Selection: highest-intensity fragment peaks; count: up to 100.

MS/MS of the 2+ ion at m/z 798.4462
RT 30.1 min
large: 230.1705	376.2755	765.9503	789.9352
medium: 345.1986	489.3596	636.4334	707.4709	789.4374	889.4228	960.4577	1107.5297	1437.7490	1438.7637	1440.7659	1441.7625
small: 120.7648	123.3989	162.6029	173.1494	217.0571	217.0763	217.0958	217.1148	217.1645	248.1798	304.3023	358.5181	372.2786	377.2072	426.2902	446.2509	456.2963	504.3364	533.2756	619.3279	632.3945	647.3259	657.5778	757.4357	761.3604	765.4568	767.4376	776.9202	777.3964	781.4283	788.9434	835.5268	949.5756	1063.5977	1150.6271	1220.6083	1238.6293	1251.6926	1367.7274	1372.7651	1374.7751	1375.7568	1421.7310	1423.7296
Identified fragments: [(376.2755, "y1+"), (489.3596, "y2+"), (636.4334, "y3+"), (707.4709, "y4+"), (835.5268, "y5+"), (949.5756, "y6+"), (1063.5977, "y7+"), (1150.6271, "y8+"), (1251.6926, "y9+"), (345.1986, "b1+"), (446.2509, "b2+"), (533.2756, "b3+"), (647.3259, "b4+"), (761.3604, "b5+"), (889.4228, "b6+"), (960.4577, "b7+"), (1107.5297, "b8+"), (1220.6083, "b9+"), (619.3279, "a4+"), (789.4374, "precursor-H2O++"), (789.9352, "precursor-NH3++"), (230.1705, "intact tag")]
Top candidate: (+229.16)-DTSNNQAFLK(+229.16) (confidence 0.99)
PTMs: a TMT 6/10/11-plex tag on the N-terminus and a TMT 6/10/11-plex tag on K10; Theoretical neutral mass: 1594.8721 Da; Error: +3.6 ppm; Share of listed intensity explained: 48%; Cleavages seen: 9 of 9; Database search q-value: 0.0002; Precursor neutral mass: 1594.878 Da

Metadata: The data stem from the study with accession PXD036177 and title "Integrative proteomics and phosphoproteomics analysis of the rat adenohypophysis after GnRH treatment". The sample material stems from Rattus norvegicus. The sample: material: adenohypophysis; multiplexed conditions: negative control and GnRH (gonadorelin) treated. The peptides result from digestion with trypsin. Spectra from Q Exactive HF, fragmentation method HCD.